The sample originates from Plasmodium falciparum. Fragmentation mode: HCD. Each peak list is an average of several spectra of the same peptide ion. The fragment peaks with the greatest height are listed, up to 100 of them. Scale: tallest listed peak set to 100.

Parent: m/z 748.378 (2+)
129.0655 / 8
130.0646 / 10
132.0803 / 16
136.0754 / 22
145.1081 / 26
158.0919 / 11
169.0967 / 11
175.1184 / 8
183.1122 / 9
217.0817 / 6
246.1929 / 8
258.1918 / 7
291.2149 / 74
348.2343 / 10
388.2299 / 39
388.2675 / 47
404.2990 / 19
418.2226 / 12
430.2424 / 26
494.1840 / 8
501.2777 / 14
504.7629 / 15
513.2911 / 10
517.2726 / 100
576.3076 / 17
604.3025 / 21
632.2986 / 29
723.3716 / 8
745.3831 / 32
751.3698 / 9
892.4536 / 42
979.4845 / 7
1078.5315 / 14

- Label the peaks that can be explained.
  y1 +R	175.1184
y4 +AAA	388.2299
y5 +E	517.2726
y6 +D	632.2986
y7 +L	745.3831
y8 +F	892.4536
y9 +W	1078.5315
b1 +(itraq4)-L	258.1918
b2 +C(cam)	418.2226
b3 +W	604.3025
b4 +F	751.3698
b6 +LD	979.4845
y1-NH3	158.0919
a3	576.3076
a4	723.3716
int C(cam)WF	494.1840
whole tag	145.1081

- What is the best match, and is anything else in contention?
  #1 (itraq4)-LC(cam)WFLDEAAAR, 99%

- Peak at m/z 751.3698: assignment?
  m/z 751.3698 is b4: the first 4 residues (LCWF), charge 1+.

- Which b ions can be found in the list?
  b1, b2, b3, b4 and b6.

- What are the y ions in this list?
  y1, y4, y5, y6, y7, y8 and y9.